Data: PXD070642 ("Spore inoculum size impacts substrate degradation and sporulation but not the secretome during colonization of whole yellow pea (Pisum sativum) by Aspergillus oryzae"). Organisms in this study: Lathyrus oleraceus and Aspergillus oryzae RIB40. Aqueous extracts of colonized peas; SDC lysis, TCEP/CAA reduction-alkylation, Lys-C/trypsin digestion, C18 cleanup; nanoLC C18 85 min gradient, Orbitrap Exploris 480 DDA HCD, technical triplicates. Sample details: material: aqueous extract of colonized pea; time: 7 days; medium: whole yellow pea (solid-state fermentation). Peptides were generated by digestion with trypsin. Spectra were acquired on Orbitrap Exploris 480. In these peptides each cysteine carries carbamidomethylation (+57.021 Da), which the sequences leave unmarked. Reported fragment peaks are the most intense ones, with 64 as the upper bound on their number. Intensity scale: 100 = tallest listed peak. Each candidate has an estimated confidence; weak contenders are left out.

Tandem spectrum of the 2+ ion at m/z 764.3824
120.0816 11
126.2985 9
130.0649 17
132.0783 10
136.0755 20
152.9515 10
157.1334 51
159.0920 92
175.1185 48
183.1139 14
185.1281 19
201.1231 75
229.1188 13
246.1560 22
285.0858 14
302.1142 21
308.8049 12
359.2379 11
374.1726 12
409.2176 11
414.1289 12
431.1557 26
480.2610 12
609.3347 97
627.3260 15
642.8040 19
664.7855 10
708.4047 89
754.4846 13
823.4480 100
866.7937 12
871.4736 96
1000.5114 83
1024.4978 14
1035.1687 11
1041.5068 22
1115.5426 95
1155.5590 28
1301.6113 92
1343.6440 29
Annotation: y(7) (823.4480), W immonium (159.0920), a(2) (157.1334), y(1) (175.1185), y(11) (1343.6440), y(9) (1155.5590), y(8) (1041.5068), b(2) (185.1281), y(5) (627.3260), y(8)-NH3 (1024.4978), y(4) (480.2610), F immonium (120.0816), y(3) (409.2176)
Peptide call: AISTNW(diox)PVFAFSR
Est. probability: 90%
Precursor error: -1.0 ppm; Intensity explained: 33%; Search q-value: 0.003; Protein match: Glutaminase A (gtaA, Q2U4L7); Species: Aspergillus oryzae